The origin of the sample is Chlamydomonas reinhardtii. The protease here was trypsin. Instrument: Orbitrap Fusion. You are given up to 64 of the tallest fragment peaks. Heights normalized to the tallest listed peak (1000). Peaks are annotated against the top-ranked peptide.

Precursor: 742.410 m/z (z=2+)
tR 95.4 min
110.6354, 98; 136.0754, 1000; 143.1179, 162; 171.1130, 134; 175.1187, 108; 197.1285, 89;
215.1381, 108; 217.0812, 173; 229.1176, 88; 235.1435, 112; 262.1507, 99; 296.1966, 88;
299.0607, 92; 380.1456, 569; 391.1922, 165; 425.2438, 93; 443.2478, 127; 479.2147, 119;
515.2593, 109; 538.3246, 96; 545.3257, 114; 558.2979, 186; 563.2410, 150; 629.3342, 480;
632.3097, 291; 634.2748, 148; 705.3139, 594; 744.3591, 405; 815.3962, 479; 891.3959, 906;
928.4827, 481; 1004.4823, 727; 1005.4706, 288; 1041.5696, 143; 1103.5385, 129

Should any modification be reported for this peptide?
No, nothing to report.

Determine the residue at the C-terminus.
Residue: arginine (R).

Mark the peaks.
928.4827: y10, 629.3342: y7, 815.3962: y9, 744.3591: y8, 558.2979: y6, 1041.5696: y11, 443.2478: b4, 215.1381: b2, 175.1187: y1, 262.1507: y2, 538.3246: b5-H2O, 425.2438: b4-H2O, 197.1285: b2-H2O, 296.1966: b3-H2O

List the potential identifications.
ITVELLADAPAGASR, 99%
Further peaks fit a co-eluting peptide: TDYVLWAAGDESR (2+), giving 217.0812: b2, 380.1456: b3, 391.1922: y3, 479.2147: b4, 563.2410: y5, 634.2748: y6, 705.3139: y7, 891.3959: y8, 1004.4823: y9, 1103.5385: y10